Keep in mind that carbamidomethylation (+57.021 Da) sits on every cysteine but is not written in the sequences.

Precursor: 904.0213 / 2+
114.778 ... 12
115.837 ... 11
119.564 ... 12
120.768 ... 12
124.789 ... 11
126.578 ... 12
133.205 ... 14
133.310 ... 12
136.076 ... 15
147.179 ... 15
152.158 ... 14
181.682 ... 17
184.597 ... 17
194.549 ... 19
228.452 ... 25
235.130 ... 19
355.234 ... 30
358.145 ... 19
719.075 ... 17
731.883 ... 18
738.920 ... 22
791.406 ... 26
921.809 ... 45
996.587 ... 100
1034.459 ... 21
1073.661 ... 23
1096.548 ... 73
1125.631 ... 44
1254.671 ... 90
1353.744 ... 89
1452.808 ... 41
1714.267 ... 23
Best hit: LLQVVEEPQALAAFLR[Label:13C(6)15N(4)]
Confidence in the match: strong
Theoretical neutral mass: 1806.0279 Da
Matched intensity: 43%
Bond coverage: 5 of 15
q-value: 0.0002
Source protein: Glutamate-rich WD repeat-containing protein 1 (GRWD1, Q9BQ67)
Peak labels:
* 355.234 = b3
* 996.587 = y9
* 1125.631 = y10
* 1254.671 = y11
* 1353.744 = y12
* 1452.808 = y13

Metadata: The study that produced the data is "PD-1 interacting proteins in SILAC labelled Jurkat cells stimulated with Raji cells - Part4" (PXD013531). Sample from Homo sapiens. Conditions of this sample: strain: Jurkat T cells with heavy-labelled Raji B cells; material: PD-1-OST affinity-purified complexes from cell lysate; extract: Strep-Tactin affinity purification. The proteins were cleaved with trypsin. Tandem mass spectra were obtained on Orbitrap Fusion Lumos. Processing: isotope clusters collapsed and converted to charge 1; other peaks left as measured.